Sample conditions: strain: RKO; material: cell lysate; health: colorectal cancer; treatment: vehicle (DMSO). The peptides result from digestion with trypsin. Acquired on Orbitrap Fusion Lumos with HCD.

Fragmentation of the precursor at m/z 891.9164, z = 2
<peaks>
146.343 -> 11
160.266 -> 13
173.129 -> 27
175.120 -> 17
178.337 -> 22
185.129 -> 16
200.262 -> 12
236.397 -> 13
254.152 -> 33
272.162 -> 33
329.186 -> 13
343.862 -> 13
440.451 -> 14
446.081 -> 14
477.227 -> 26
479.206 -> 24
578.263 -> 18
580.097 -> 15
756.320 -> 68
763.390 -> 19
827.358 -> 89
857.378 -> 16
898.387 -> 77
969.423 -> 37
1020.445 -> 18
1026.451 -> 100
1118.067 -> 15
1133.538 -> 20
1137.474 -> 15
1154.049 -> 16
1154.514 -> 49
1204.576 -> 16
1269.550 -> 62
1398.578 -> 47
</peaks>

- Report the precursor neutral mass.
  1781.818 Da, found by subtracting 1.00728 from the m/z and multiplying the difference by 2.

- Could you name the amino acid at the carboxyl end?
  R, that is, arginine.

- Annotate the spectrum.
  175.120  y1
185.129  b2
254.152  b3-H2O
272.162  b3
479.206  y4
756.320  y7
827.358  y8
898.387  y9
969.423  y10
1026.451  y11
1137.474  y12-NH3
1154.514  y12
1269.550  y13
1398.578  y14

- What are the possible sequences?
  LASIEDQGAAAGGYC(+57.02)GSR
Confidence in the match: firm
Competing matches: nothing close

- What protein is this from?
  Neutral amino acid transporter B(0) (SLC1A5, Q15758), residues 25 to 42.

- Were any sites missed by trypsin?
  No missed cleavages.

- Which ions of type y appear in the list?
  y1, y4, y7, y8, y9, y10, y11, y12, y13 and y14.

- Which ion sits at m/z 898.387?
  Ion: y9. m/z: 898.387. Corresponds to the last 9 residues (AAGGYCGSR), charge 1+.